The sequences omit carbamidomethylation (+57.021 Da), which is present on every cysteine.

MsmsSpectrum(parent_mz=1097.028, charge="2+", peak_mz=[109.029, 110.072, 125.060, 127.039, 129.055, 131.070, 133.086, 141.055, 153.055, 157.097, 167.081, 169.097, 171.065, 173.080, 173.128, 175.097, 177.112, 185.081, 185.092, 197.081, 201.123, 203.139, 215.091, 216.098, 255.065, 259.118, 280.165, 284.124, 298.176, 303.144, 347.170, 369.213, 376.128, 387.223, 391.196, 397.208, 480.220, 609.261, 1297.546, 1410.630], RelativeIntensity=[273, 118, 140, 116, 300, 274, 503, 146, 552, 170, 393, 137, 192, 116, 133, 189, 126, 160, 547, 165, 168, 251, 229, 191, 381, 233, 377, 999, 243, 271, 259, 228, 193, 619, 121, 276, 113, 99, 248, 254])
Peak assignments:
284.124	int PAD
387.223	y4
280.165	int LPS-H2O
397.208	int IPAD
1410.630	b12
203.139	y2
1297.546	b11
298.176	int LPS
369.213	y4-H2O
376.128	b3
216.098	b2
110.072	immonium H
480.220	int HDNI
ID: SQCLAEIEHDNIPADLPSIA
Estimated confidence: 90%
Modifications: only the fixed ones
Formula: C93H149N25O34S
Bonds covered: 6 of 19
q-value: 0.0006
Organism: Rattus norvegicus
Cleavage: one end was not made by the enzyme
Residues the ladder does not order: S1-Q2, L4-N11, P13-L16, P17-S18, I19-A20

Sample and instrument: Species of origin: Rattus norvegicus. Sample details: method: nanoLC-MS/MS, data-dependent acquisition, label-free. Proteins were cut into peptides with trypsin.